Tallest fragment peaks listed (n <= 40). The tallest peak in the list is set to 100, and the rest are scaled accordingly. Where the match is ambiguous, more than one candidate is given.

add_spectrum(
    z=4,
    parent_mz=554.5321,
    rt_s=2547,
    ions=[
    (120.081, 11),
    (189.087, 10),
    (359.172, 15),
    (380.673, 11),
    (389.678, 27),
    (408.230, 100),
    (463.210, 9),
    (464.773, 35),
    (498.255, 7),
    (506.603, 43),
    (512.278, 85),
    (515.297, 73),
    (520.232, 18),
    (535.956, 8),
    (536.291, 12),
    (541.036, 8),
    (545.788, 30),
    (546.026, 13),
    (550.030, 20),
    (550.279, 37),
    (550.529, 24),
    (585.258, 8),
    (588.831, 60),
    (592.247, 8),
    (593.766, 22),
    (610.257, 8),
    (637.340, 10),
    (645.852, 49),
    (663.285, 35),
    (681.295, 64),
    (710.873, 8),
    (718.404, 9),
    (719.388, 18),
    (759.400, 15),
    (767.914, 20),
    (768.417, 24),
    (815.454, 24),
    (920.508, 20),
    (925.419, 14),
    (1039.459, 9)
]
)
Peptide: EAHNASAPFNFTLPPNFGKR (strong, 90%)
Mods: none
Error: +1.0 ppm
Intensity explained: 87%
Cleavages seen: 9 of 19
Ion assignments: 120.081 = imm. F; 359.172 = int. PFN; 380.673 = b8-H2O^2+; 389.678 = b8^2+; 408.230 = y7^2+; 463.210 = b9^2+; 464.773 = y8^2+; 512.278 = y13^3+; 515.297 = y9^2+; 520.232 = b10^2+; 535.956 = y14^3+; 536.291 = y14^3+ isotope; 550.030 = precursor-H2O^4+; 550.279 = precursor-NH3^4+; 550.529 = precursor-NH3^4+ isotope; 585.258 = b11-NH3^2+; 588.831 = y10^2+; 592.247 = b6-H2O; 593.766 = b11^2+; 610.257 = b6; 637.340 = y11-NH3^2+; 645.852 = y11^2+; 663.285 = b7-H2O; 681.295 = b7; 710.873 = y12-NH3^2+; 718.404 = y6; 719.388 = y12^2+; 759.400 = y13-NH3^2+; 767.914 = y13^2+; 768.417 = y13^2+ isotope; 815.454 = y7; 925.419 = b9; 1039.459 = b10

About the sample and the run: Sample details: run type: standard. Fragmentation by HCD. Origin: chemical peptide synthesis.